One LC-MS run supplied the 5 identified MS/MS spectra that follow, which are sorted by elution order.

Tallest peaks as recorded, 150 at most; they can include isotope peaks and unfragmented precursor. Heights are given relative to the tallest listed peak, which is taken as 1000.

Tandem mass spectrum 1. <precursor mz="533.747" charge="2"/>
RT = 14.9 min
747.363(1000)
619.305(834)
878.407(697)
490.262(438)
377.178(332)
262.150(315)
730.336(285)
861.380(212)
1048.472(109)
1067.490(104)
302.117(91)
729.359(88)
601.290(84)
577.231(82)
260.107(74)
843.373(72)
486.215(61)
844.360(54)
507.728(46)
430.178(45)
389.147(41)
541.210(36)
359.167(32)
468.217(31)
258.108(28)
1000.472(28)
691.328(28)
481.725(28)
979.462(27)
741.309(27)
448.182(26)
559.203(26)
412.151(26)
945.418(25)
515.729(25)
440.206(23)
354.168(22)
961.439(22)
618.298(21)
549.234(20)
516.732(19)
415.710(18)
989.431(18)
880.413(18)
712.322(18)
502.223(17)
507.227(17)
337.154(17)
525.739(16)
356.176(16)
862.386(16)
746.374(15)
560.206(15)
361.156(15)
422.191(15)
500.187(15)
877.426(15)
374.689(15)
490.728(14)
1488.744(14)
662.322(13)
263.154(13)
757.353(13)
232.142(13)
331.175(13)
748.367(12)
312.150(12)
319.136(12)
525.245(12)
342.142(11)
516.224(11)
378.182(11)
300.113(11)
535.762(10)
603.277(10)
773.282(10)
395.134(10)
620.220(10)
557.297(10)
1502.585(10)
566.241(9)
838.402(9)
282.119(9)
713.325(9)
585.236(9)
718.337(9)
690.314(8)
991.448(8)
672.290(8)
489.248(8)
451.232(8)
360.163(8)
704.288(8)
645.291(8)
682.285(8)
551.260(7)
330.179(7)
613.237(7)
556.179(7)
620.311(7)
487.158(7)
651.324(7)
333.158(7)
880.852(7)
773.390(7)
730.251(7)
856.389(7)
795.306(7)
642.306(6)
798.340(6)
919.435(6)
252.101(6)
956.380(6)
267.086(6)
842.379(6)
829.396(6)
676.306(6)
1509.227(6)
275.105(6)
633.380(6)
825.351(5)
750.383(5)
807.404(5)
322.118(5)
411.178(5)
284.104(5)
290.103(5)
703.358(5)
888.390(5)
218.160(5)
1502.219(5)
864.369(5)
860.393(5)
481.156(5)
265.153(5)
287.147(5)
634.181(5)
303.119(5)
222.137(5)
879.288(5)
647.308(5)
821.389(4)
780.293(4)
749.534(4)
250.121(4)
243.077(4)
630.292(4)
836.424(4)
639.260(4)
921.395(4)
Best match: AENDFLDSR
Conf.: fairly high, 85%
Lower-ranked matches: n/a
Modifications: none; Calculated monoisotopic mass: 1065.4727 Da; Backbone bonds with an ion: 3 of 8; Stretches of unproven order: A1-F5, S8-R9
Peak identities: y2 = 262.150; y2 isotope = 263.154; y3-H2O = 359.167; y3 = 377.178; y3 isotope = 378.182; b4-H2O = 412.151; y4 = 490.262; a5 = 549.234; b5 = 577.231; b6-H2O = 672.290; b6 = 690.314

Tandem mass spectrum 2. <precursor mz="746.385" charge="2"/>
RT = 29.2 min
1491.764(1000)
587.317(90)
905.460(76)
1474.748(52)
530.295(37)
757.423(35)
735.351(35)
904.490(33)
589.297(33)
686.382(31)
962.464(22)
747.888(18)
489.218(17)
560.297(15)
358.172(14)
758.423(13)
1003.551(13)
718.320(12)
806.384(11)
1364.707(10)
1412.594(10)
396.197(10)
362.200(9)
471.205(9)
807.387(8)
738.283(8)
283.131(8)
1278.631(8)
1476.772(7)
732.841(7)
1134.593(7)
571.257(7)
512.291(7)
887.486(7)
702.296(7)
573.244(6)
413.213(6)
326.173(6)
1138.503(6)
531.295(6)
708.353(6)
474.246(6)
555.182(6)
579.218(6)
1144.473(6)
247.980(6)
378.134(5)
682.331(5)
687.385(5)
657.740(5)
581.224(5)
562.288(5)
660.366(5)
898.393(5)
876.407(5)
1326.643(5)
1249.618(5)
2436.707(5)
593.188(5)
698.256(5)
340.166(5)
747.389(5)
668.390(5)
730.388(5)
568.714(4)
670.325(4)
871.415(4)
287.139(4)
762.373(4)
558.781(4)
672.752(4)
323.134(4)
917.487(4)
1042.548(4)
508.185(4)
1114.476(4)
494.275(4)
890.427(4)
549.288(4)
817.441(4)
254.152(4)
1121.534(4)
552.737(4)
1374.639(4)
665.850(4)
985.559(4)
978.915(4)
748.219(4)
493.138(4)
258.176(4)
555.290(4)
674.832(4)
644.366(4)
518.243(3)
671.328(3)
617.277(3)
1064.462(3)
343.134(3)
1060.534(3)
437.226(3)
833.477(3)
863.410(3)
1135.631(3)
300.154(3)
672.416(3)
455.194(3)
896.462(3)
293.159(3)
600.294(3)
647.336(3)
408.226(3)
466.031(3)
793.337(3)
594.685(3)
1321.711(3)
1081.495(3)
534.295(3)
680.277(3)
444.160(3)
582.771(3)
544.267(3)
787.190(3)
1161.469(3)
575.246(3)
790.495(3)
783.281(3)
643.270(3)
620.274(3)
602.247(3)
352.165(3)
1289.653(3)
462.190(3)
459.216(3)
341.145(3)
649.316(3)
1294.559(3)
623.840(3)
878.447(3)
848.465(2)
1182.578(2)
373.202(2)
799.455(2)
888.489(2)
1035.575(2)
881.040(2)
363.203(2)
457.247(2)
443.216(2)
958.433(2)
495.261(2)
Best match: KNDMVFAVGPAGTGK
Conf.: high, 99%
Lower-ranked matches: n/a
Modifications: none; Calculated monoisotopic mass: 1490.7551 Da; Backbone bonds with an ion: 10 of 14; Stretches of unproven order: P10-A11, G12-K15
Peak identities: internal VGP = 254.152; b3-H2O = 340.166; b3-NH3 = 341.145; b3 = 358.172; y4 = 362.200; y4 isotope = 363.203; b4-H2O = 471.205; b4 = 489.218; y6-H2O = 512.291; y6 = 530.295; y6 isotope = 531.295; b5-NH3 = 571.257; y7 = 587.317; y14++ = 682.331; y8 = 686.382; y8 isotope = 687.385; b6-NH3 = 718.320; b6 = 735.351; y9 = 757.423; y9 isotope = 758.423; b7 = 806.384; b7 isotope = 807.387; y10 = 904.490; b8 = 905.460; b9 = 962.464; y11-H2O = 985.559; y11 = 1003.551; y12 = 1134.593; y13 = 1249.618; parent = 1491.764

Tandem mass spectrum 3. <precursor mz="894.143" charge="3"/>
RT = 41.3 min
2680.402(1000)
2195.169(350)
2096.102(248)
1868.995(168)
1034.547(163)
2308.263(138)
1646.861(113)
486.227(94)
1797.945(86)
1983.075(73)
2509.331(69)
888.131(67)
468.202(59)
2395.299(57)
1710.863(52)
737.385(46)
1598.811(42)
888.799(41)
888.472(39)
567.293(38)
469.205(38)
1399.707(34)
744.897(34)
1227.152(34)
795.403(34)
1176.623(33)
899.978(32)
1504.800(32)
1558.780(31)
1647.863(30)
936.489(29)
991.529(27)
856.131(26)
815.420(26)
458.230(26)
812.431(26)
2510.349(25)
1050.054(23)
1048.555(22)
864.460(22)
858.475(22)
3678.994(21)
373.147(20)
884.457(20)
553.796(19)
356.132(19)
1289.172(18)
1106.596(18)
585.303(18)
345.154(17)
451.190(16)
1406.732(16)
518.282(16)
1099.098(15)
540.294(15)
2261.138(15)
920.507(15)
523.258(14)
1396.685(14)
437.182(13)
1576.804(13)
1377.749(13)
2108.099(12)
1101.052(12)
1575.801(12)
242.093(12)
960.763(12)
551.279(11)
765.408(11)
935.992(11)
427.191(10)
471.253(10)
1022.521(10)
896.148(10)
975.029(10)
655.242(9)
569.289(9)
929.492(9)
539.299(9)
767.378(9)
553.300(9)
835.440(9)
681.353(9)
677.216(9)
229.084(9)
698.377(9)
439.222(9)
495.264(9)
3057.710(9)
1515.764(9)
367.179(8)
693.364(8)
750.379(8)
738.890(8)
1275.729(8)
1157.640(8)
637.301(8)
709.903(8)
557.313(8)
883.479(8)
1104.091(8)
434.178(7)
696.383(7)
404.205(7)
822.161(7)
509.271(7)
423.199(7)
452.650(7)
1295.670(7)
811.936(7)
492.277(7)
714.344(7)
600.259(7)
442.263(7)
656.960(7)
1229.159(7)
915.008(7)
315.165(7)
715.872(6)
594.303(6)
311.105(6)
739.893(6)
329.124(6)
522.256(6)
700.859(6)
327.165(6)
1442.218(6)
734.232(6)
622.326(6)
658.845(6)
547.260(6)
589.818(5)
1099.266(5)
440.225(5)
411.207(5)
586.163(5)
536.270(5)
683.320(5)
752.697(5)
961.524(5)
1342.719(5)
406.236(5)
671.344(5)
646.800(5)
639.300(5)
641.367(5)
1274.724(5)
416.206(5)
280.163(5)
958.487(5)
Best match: NGGGSIVNIASIHGQVAAPLSPAYTASK
Conf.: fairly high, 90%
Lower-ranked matches: n/a
Modifications: none; Calculated monoisotopic mass: 2679.3980 Da; Backbone bonds with an ion: 14 of 27; Stretches of unproven order: N1-G2, S11-V16, P19-S21, P22-A23, T25-K28
Peak identities: internal GGSI = 315.165; b5 = 373.147; y4 = 406.236; b6 = 486.227; y10-NH3++ = 509.271; y5-H2O = 551.279; y11++ = 553.300; b7-H2O = 567.293; y5 = 569.289; b7 = 585.303; y6-H2O = 622.326; y14-H2O++ = 693.364; y7 = 737.385; b9-NH3 = 795.403; b9 = 812.431; b18-NH3++ = 815.420; parent-H2O+++ = 888.131; parent-H2O+++ isotope = 888.472; parent-H2O+++ 2nd isotope = 888.799; b20-NH3++ = 920.507; y20++ = 991.529; y10 = 1034.547; y21++ = 1048.555; y12 = 1176.623; b16 = 1504.800; b17-NH3 = 1558.780; b17 = 1575.801; b17 isotope = 1576.804; b18 = 1646.861; b18 isotope = 1647.863; y18 = 1797.945; y19 = 1868.995; y21 = 2096.102; y22 = 2195.169; y23 = 2308.263; y24 = 2395.299; y26 = 2509.331; y26 isotope = 2510.349; parent = 2680.402

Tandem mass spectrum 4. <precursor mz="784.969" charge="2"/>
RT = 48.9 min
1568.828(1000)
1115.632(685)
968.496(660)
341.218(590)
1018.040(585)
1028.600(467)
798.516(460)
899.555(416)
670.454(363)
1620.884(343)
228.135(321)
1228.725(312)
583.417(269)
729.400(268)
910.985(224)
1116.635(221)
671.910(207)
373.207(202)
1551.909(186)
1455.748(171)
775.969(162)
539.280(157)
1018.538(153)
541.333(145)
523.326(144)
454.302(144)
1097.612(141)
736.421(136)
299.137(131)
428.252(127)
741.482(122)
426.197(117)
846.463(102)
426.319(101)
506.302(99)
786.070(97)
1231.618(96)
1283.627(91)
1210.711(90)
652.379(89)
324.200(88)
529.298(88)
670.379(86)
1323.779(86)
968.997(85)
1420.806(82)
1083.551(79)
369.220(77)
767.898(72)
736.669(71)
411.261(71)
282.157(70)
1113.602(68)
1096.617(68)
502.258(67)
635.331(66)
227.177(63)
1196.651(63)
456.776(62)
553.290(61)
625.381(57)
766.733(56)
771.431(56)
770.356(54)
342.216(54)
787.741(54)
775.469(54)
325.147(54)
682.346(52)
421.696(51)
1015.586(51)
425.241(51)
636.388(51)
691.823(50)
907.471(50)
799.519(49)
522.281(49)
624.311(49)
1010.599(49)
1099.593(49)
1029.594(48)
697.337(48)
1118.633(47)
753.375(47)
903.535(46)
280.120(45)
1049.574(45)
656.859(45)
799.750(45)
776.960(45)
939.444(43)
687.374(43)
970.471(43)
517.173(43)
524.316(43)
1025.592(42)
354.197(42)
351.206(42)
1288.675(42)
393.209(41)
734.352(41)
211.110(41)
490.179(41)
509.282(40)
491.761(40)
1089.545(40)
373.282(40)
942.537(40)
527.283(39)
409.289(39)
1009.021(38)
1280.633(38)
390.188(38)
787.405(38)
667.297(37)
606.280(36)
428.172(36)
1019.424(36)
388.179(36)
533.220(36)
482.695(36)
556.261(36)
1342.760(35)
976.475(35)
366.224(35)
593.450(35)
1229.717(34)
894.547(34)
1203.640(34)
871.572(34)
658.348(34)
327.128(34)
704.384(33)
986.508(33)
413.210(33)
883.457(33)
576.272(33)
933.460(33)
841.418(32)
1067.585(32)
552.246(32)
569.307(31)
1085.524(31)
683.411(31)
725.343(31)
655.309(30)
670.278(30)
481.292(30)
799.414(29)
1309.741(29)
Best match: INLLSETGASPLLIK
Conf.: high, 99%
Lower-ranked matches: n/a
Modifications: none; Calculated monoisotopic mass: 1567.9185 Da; Backbone bonds with an ion: 12 of 14; Stretches of unproven order: I1-N2, I14-K15
Peak identities: b2-NH3 = 211.110; internal LL = 227.177; b2 = 228.135; b3 = 341.218; y3 = 373.282; internal SPLL = 411.261; internal NLLS = 428.252; b4 = 454.302; b5-H2O = 523.326; b5-NH3 = 524.316; b5 = 541.333; y5 = 583.417; b6-H2O = 652.379; b6 = 670.379; y6 = 670.454; y7 = 741.482; b7 = 771.431; parent-H2O++ = 775.969; y8 = 798.516; y8 isotope = 799.519; y9 = 899.555; b10-H2O = 968.496; b10 = 986.508; y10-H2O = 1010.599; y10 = 1028.600; b11 = 1083.551; y11-H2O = 1097.612; y11 = 1115.632; y11 isotope = 1116.635; b12 = 1196.651; y12-H2O = 1210.711; y12 = 1228.725; b13 = 1309.741; y13-H2O = 1323.779

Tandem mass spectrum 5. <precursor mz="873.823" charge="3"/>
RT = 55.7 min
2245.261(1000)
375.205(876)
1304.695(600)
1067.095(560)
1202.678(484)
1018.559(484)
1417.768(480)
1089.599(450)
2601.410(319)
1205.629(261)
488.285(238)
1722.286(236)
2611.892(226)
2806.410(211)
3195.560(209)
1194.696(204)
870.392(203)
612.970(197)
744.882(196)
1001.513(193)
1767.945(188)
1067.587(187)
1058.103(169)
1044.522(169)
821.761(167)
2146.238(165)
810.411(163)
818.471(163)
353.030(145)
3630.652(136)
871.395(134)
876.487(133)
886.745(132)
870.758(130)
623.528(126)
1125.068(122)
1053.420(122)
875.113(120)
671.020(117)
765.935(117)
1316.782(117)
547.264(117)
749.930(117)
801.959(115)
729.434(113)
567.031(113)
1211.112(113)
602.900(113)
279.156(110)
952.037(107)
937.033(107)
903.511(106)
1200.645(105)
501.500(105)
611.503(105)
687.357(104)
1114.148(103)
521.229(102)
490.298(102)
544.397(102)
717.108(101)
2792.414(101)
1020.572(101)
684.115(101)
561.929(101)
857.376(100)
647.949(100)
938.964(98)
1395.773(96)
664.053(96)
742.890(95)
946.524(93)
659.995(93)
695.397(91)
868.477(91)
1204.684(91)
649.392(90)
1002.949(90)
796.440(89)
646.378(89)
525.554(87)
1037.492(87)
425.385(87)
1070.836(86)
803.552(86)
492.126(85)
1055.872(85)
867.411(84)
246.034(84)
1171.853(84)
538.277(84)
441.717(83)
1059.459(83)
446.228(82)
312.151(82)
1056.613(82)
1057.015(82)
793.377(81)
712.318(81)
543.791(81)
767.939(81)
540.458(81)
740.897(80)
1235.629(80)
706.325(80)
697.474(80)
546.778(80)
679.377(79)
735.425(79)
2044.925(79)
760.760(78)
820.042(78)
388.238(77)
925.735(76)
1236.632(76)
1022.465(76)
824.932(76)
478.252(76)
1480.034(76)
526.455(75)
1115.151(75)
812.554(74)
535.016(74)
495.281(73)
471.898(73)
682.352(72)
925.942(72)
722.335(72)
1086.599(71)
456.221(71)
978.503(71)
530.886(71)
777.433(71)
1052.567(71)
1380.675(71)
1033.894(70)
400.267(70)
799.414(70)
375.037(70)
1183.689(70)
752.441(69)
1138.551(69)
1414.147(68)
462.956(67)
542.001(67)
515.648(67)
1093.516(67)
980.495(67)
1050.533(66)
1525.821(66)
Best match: QNKPNDLPANIVIIATTSQILPMK
Conf.: fairly high, 90%
Lower-ranked matches: n/a
Modifications: none; Calculated monoisotopic mass: 2618.4466 Da; Backbone bonds with an ion: 11 of 23; Stretches of unproven order: Q1-L7, P8-A9, T16-S18, Q19-I20, P22-K24
Peak identities: y3 = 375.205; y4 = 488.285; b10++ = 546.778; y6 = 729.434; b14++ = 765.935; b7-NH3 = 793.377; b7 = 810.411; b9 = 978.503; y9 = 1018.559; y10 = 1089.599; y11 = 1202.678; b11 = 1205.629; b12 = 1304.695; b13 = 1417.768; b21 = 2245.261

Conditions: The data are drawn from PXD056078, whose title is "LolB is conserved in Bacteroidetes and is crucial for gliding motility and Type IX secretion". The biological material was derived from Flavobacterium johnsoniae. The digest was prepared with trypsin. Acquisition instrument: timsTOF Pro.